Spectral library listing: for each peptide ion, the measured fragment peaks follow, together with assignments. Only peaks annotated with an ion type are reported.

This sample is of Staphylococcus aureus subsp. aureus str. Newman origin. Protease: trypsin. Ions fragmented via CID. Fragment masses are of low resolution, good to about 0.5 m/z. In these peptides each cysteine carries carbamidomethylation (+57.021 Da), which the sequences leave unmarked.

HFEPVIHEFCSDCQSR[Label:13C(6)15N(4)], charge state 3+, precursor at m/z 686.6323
257.09 [80] a(2)
285.07 [185] b(2)
396.15 [207] b(3)-18
414.12 [88] b(3)
430.84 [333] b(7)^2
495.29 [542] b(8)^2
560.27 [264] y(4)
568.92 [246] b(9)^2
648.89 [150] b(10)^2
668.37 [529] y(10)^2
675.27 [139] y(5)
695.43 [45] a(6)
723.39 [410] b(6)
724.54 [189] b(6) isotope
750.05 [234] b(12)^2
762.38 [290] y(6)
823.08 [770] y(13)^2
860.41 [99] b(7)
878.54 [1000] y(14)-18^2
887.33 [295] y(14)^2
894.07 [53] b(14)^2
922.40 [335] y(7)
923.37 [67] y(7) isotope
937.62 [39] b(15)^2
951.98 [85] y(15)-18^2
961.10 [995] y(15)^2
1069.46 [471] y(8)
1070.43 [137] y(8) isotope
1198.51 [291] y(9)
1199.60 [95] y(9) isotope
1335.60 [98] y(10)
Chance of being right: 99%

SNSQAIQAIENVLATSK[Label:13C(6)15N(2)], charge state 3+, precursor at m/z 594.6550
343.29 [184] y(3)
414.20 [650] y(4)
457.41 [374] b(9)^2
491.90 [155] y(9)^2
510.31 [205] y(5)-17
527.52 [796] y(5) or y(10)^2
584.31 [136] b(6)-17
601.39 [347] b(6)
626.43 [194] y(6)
628.51 [1000] b(12)^2
674.60 [234] y(13)-18^2
685.04 [535] b(13)^2
738.58 [216] y(14)-18^2
740.59 [427] y(7)
747.61 [161] y(14)^2
800.44 [376] b(8)
801.53 [184] b(8) isotope
869.61 [862] y(8)
870.66 [220] y(8) isotope
1053.76 [124] y(10)
1156.60 [180] b(11)
Chance of being right: 99%

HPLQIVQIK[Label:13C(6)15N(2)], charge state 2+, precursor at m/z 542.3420
235.11 [51] b(2)
330.21 [22] b(3)-18
473.78 [161] y(8)^2
533.34 [1000] p-18^2
608.70 [24] y(5)
736.62 [41] y(6)
816.57 [23] b(7)
849.64 [102] y(7)
946.68 [60] y(8)
Chance of being right: 99%

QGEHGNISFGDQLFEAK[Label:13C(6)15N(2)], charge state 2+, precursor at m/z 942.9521
435.09 [125] b(4)-17
492.31 [49] b(5)-17
606.15 [161] b(6)-17
717.45 [85] y(13)^2
718.41 [107] b(7)-18
719.39 [506] b(7)-17
725.57 [49] y(6)-18
726.51 [86] y(6)-17
743.49 [464] y(6)
785.99 [309] y(14)^2
806.51 [124] b(8)-17
865.96 [91] b(16)^2
898.65 [77] y(8)-17
915.52 [272] y(8)
934.07 [1000] p-18^2
1062.57 [187] y(9)
1124.50 [222] b(11)-18
1125.55 [438] b(11)-17
1126.62 [49] b(11)-17 isotope
1142.53 [50] b(11)
1149.65 [770] y(10)
1253.54 [50] b(12)-17
1262.75 [86] y(11)
1366.75 [175] b(13)-17
1376.83 [122] y(12)
1433.87 [259] y(13)
1513.86 [68] b(14)-17
1641.75 [106] b(15)-18
1642.81 [258] b(15)-17
1713.72 [53] b(16)-17
Chance of being right: 99%

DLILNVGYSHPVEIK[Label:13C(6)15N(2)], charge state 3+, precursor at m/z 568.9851
201.05 [82] a(2)
229.04 [96] b(2)
342.15 [99] b(3)
455.40 [24] b(4)
490.72 [37] y(8)^2
492.92 [102] y(13)^3
519.28 [104] y(9)^2
625.82 [337] y(11)^2
682.39 [1000] y(12)^2
738.95 [961] y(13)^2
Chance of being right: 99%